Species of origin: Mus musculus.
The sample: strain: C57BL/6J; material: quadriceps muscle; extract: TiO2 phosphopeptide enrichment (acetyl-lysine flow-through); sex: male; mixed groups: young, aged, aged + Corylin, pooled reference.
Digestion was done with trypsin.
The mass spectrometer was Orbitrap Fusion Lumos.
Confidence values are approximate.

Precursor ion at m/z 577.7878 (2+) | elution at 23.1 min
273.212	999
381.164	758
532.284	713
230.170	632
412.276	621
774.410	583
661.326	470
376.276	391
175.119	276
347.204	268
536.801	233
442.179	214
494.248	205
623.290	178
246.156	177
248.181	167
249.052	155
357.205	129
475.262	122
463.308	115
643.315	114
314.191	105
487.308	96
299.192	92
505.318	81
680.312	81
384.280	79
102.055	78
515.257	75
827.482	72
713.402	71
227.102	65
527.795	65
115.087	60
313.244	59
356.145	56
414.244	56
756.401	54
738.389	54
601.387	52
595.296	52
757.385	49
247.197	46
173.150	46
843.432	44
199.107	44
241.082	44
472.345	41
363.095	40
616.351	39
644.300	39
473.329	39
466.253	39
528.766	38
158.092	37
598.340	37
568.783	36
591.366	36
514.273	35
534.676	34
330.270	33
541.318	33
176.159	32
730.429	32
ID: (+229.16)-C(+47.98)LEGQTAR (90%)
Precursor mass error: +0.9 ppm
Backbone bonds with an ion: 7 of 7
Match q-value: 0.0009
From protein: Titin (Ttn, A2ASS6)
Residues: 1474-1481
Taxon: Mus musculus
Stretches of unproven order: none
Explained peaks: 175.119 -> y1, 246.156 -> y2, 347.204 -> y3, 475.262 -> y4, 532.284 -> y5, 661.326 -> y6, 774.410 -> y7, 381.164 -> b1, 494.248 -> b2, 623.290 -> b3, 680.312 -> b4, 158.092 -> y1-NH3, 514.273 -> y5-H2O, 515.257 -> y5-NH3, 643.315 -> y6-H2O, 644.300 -> y6-NH3, 756.401 -> y7-H2O, 757.385 -> y7-NH3, 466.253 -> a2, 595.296 -> a3, 568.783 -> precursor-H2O++, 102.055 -> E immonium, 230.170 -> intact tag